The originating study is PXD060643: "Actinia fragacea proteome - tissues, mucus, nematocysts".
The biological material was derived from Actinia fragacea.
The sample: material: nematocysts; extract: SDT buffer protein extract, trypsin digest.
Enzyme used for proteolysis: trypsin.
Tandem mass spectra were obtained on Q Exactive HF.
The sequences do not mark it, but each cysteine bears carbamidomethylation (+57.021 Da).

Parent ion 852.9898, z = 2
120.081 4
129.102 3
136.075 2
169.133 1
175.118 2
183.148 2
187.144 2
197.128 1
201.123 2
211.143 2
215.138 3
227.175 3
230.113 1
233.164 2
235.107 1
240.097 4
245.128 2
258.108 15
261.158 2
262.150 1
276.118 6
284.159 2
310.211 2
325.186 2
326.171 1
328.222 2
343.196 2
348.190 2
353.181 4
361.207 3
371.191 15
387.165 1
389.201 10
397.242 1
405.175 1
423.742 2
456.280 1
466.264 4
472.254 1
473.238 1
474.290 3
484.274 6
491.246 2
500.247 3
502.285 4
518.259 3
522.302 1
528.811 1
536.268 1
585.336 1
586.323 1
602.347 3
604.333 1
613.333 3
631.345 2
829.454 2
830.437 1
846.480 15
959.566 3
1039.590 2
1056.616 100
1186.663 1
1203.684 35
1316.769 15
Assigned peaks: immonium F at 120.081 | y1 at 175.118 | internal-PL-CO at 183.148 | internal-TI-CO at 187.144 | internal-TI-H2O at 197.128 | internal-IS at 201.123 | internal-PL at 211.143 | internal-TI at 215.138 | internal-IL at 227.175 | internal-LF-CO at 233.164 | internal-FP at 245.128 | b3-H2O at 258.108 | internal-LF at 261.158 | y2 at 262.150 | b3 at 276.118 | internal-TIL-H2O at 310.211 | internal-PLN at 325.186 | internal-TIL at 328.222 | internal-FIS at 348.190 | a4 at 361.207 | b4-H2O at 371.191 | b4 at 389.201 | y7 2+ at 423.742 | internal-PLNF at 472.254 | a5 at 474.290 | b5-H2O at 484.274 | b5 at 502.285 | y4 at 522.302 | y9 2+ at 528.811 | internal-PLNFI at 585.336 | y10 2+ at 602.347 | b6-H2O at 631.345 | y7-NH3 at 829.454 | y7 at 846.480 | y8 at 959.566 | y9-NH3 at 1039.590 | y9 at 1056.616 | y10-NH3 at 1186.663 | y10 at 1203.684 | y11 at 1316.769
What it could be:
  SSTILFPLPLNFISR | 0.99
Chemical formula: C81H129N19O21 | Calculated monoisotopic mass: 1703.9610 Da | Mass error: +2.3 ppm | Share of listed intensity explained: 86% | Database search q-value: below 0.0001 | From protein: Stomatin-4-like isoform X1 (LOC116304171, A0A6P8IU23) | Position in protein: 267-281 | Order taken from the database: S1-T3, P9-N11, F12-I13